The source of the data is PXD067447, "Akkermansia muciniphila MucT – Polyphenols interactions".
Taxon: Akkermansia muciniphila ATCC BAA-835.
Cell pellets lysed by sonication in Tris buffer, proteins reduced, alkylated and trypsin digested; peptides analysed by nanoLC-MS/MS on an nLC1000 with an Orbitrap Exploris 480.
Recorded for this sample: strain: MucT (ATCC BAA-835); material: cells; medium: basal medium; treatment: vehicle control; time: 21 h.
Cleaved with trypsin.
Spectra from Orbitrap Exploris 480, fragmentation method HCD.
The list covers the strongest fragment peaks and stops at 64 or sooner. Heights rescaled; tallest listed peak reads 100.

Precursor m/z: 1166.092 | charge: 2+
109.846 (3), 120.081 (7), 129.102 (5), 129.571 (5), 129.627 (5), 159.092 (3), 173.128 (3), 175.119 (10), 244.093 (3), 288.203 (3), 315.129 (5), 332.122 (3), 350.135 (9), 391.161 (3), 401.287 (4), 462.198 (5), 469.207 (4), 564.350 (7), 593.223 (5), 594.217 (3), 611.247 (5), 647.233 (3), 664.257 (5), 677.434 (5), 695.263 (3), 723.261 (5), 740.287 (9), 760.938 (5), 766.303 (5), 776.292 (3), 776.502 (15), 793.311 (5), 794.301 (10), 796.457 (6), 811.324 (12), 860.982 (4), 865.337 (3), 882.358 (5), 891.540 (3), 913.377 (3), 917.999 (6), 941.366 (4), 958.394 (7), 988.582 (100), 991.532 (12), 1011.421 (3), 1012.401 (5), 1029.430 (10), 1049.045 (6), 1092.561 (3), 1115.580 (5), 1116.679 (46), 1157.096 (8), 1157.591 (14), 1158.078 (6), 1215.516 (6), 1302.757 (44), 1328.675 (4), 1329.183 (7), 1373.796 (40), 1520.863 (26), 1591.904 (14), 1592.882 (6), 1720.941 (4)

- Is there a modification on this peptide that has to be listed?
  No, none to report.

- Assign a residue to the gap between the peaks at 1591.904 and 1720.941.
  Gap: 129.037 | Match: glutamate (E) | Residue mass: 129.043

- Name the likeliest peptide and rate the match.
  FSDFNEAFAWKPDVIYLLR - confident

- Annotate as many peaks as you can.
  {"120.081": "imm F", "159.092": "imm W", "175.119": "y1", "244.093": "internal NE", "288.203": "y2", "315.129": "internal NEA", "332.122": "b3-H2O", "350.135": "b3", "391.161": "internal FNE", "401.287": "y3", "462.198": "internal FNEA", "564.350": "y4", "594.217": "b5-NH3", "611.247": "b5", "677.434": "y5", "723.261": "b6-NH3", "740.287": "b6", "760.938": "y12(2+)", "776.502": "y6", "793.311": "b7-H2O", "794.301": "b7-NH3", "796.457": "y13(2+)", "811.324": "b7", "860.982": "y14(2+)", "917.999": "y15(2+)", "941.366": "b8-NH3", "958.394": "b8", "988.582": "y8", "991.532": "y16(2+)", "1011.421": "b9-H2O", "1012.401": "b9-NH3", "1029.430": "b9", "1049.045": "y17(2+)", "1092.561": "y18(2+)", "1116.679": "y9", "1157.096": "parent-H2O(2+)", "1157.591": "parent-NH3(2+)", "1215.516": "b10", "1302.757": "y10", "1373.796": "y11", "1520.863": "y12", "1591.904": "y13", "1720.941": "y14"}

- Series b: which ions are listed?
  b3, b5, b6, b7, b8, b9 and b10.

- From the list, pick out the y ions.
  y1, y2, y3, y4, y5, y6, y8, y9, y10, y11, y12, y13, y14, y15, y16, y17 and y18.

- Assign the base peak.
  The peak at m/z 988.582 is assigned to y8, which represents the last 8 residues (PDVIYLLR), charge 1+.